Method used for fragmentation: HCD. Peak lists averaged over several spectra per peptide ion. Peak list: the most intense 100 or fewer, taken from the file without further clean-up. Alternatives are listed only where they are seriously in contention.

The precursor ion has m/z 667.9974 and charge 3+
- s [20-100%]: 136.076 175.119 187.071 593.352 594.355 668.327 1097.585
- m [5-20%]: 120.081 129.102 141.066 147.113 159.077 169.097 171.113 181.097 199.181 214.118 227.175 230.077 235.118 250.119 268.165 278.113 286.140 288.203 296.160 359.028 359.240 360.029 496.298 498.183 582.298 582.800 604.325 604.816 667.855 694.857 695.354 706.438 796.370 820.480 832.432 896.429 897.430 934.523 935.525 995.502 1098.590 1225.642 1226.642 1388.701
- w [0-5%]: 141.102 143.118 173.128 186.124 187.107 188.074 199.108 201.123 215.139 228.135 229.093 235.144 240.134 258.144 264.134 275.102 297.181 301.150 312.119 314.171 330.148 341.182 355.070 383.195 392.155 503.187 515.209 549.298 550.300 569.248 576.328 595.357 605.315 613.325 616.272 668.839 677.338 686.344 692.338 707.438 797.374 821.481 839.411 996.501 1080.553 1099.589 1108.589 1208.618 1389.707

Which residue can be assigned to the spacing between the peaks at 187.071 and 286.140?
Measured gap 99.069 versus residue mass 99.068: a match to valine (V).

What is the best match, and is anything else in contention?
GEVNDVYQYNNIPHALR
Confidence: 0.99

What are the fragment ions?
mz,ion
175.12,y1
288.20,y2
359.24,y3
496.30,y4
593.35,y5
297.18,y5²⁺
706.44,y6
820.48,y7
934.52,y8
1097.59,y9
549.30,y9²⁺
1225.64,y10
613.33,y10²⁺
1388.70,y11
694.86,y11²⁺
187.07,b2
286.14,b3
515.21,b5
576.33,y5-NH3
1080.55,y9-NH3
1208.62,y10-NH3
604.82,y10-NH3²⁺
686.34,y11-NH3²⁺
498.18,b5-NH3
159.08,a2
258.14,a3
186.12,internal VN-CO
214.12,internal VN
228.14,internal NI
229.09,internal NN
230.08,internal ND
235.12,internal PH
250.12,internal YN-CO
278.11,internal YN
392.16,internal YNN
136.08,Imm-Y
188.07,b2 M+1
594.36,y5 M+1
595.36,y5 M+2
605.32,y10-NH3²⁺ M+1
695.35,y11²⁺ M+1
707.44,y6 M+1
821.48,y7 M+1
935.53,y8 M+1
1098.59,y9 M+1
1099.59,y9 M+2
1226.64,y10 M+1
1389.71,y11 M+1

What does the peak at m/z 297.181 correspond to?
At m/z 297.181: y5²⁺, corresponding to the last 5 residues (PHALR), charge 2+.

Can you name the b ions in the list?
b2, b3 and b5.

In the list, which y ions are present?
y1, y2, y3, y4, y5, y6, y7, y8, y9, y10 and y11.